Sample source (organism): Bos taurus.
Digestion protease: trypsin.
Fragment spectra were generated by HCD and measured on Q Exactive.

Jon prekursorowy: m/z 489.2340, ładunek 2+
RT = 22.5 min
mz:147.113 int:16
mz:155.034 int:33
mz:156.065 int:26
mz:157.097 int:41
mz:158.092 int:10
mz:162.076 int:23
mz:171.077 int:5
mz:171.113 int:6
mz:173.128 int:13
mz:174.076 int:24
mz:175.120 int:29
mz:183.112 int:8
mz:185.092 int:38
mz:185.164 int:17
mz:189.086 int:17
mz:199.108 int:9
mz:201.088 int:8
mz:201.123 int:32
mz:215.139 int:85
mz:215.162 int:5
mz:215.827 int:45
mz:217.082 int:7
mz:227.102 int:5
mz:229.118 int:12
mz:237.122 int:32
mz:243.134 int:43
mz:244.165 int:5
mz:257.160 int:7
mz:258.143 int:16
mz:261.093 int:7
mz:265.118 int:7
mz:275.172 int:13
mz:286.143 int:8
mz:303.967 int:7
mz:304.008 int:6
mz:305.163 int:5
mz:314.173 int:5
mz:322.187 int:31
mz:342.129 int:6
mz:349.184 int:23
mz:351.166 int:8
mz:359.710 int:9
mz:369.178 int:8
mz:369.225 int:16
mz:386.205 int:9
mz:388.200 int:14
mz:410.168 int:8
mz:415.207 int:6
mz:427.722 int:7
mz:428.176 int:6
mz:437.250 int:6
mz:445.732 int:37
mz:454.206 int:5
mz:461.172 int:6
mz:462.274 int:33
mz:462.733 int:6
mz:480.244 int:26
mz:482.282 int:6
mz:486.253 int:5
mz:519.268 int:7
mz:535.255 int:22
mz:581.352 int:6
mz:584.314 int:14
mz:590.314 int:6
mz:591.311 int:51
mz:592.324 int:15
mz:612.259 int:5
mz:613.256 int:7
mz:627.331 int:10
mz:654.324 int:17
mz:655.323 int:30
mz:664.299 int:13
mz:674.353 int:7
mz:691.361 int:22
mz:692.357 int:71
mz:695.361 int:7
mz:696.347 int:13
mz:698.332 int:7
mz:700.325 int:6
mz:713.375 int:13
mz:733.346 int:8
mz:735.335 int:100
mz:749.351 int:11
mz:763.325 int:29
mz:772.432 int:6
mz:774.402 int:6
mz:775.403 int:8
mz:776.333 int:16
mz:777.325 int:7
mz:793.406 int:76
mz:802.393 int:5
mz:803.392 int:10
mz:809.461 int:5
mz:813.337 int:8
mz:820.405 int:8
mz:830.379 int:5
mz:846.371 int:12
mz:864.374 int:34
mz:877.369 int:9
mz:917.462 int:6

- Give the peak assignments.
  y1 +K = 147.113 | y2 +Q = 275.172 | y4 +ME = 535.255 | y5 +E = 664.299 | y6 +A = 735.335 | y7 +E = 864.374 | b2 +LE = 243.134 | b3 +A = 314.173 | y2-H2O = 257.160 | y2-NH3 = 258.143 | y3-H2O = 386.205 | y7-H2O = 846.371 | b7-H2O = 813.337 | a2 = 215.139 | int EAEM = 461.172

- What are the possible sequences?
  - LEAEMEQK (almost certain)
Further peaks fit a co-eluting peptide: SPTTELSSR (2+), giving y1 = 175.120 | b2 = 185.092 | y3 = 349.184 | y5 = 591.311 | y6 = 692.357 | y7 = 793.406